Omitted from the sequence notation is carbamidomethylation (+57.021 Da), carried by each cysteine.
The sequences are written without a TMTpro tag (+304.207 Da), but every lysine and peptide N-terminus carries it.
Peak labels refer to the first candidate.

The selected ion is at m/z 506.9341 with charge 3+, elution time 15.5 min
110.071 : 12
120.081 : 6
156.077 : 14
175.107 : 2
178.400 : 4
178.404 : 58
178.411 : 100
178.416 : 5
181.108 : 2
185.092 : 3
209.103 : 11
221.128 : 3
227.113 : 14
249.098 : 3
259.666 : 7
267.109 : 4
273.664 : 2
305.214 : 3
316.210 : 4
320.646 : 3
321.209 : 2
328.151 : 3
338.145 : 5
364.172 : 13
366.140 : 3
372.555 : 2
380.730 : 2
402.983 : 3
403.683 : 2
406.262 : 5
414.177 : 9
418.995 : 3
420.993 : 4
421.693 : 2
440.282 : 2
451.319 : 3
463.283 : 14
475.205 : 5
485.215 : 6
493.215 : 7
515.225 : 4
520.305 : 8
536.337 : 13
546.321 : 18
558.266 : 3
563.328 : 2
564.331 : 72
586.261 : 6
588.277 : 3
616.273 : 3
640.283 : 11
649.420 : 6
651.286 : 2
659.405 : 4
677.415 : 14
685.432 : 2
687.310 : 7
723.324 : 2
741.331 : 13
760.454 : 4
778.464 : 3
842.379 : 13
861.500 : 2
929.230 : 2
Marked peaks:
156.077 y_1
227.113 y_2
364.172 y_3
493.215 y_4
640.283 y_5
320.646 y_5++
741.331 y_6
842.379 y_7
421.693 y_7++
406.262 b_1
463.283 b_2
564.331 b_3
677.415 b_4
778.464 b_5
209.103 y_2-H2O
475.205 y_4-H2O
723.324 y_6-H2O
546.321 b_3-H2O
659.405 b_4-H2O
760.454 b_5-H2O
861.500 b_6-H2O
536.337 a_3
649.420 a_4
249.098 int. EH-H2O
267.109 int. EH
338.145 int. EHA
414.177 int. FEH
485.215 int. FEHA
515.225 int. TFEH
110.071 imm. H
120.081 imm. F
305.214 tag ion
Best candidate: TGTITTFEHAH (confident)
Theoretical neutral mass: 1517.7799 Da | Error: +0.4 ppm | Intensity explained: 55% | Backbone bonds with an ion: 10 of 10 | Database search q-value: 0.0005 | Cleavage: one end was not made by the enzyme | Order not fixed by the main ion series: none

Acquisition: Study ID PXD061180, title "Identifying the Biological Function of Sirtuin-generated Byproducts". The sample is from Homo sapiens. Digestion enzyme: trypsin. The fragmentation method was HCD, and the measurements were made on Orbitrap Fusion Lumos.